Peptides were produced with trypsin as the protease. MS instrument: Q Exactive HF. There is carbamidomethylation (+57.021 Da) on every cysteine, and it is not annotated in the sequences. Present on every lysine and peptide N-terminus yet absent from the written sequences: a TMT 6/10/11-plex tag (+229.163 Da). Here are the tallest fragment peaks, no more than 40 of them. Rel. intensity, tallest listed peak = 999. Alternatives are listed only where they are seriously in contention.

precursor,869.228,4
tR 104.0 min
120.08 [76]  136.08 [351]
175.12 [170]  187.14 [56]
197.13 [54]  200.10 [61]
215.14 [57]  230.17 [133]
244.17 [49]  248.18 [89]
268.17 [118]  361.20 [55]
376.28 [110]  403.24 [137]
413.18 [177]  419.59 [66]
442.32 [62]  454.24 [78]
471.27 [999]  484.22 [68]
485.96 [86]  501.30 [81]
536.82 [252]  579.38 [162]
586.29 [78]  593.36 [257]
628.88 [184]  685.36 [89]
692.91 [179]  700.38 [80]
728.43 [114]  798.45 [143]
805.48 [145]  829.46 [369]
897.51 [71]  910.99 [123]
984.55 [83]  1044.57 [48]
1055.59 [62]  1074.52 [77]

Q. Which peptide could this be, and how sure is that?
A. VLHPEPVAIAQASDYLATLEAASVLVDPAQR
Estimated confidence: 99%

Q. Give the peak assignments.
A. 136.08 = immonium Y, 175.12 = y1, 187.14 = int TL-CO, 197.13 = int PV, 200.10 = int AQ, 215.14 = int TL, 230.17 = intact tag, 268.17 = int PVA, 403.24 = b5^2+, 442.32 = b2, 454.24 = y4-NH3, 471.27 = y4, 501.30 = b7^2+, 536.82 = b8^2+, 579.38 = b3, 586.29 = y5, 593.36 = b9^2+, 628.88 = b10^2+, 685.36 = y6, 692.91 = b11^2+, 728.43 = b12^2+, 798.45 = y7, 805.48 = b5, 829.46 = b14^2+, 897.51 = y8, 910.99 = b15^2+, 984.55 = y9, 1044.57 = b18-H2O^2+, 1055.59 = y10

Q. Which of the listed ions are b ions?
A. b2, b3, b5, b7, b8, b9, b10, b11, b12, b14 and b15.

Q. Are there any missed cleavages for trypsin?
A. No missed cleavages.

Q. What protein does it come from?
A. Glycine--tRNA ligase beta subunit (glyS, Q31SB9), residues 192 to 222; it is shared, with other genes numbering 1.

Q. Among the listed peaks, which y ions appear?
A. y1, y4, y5, y6, y7, y8, y9 and y10.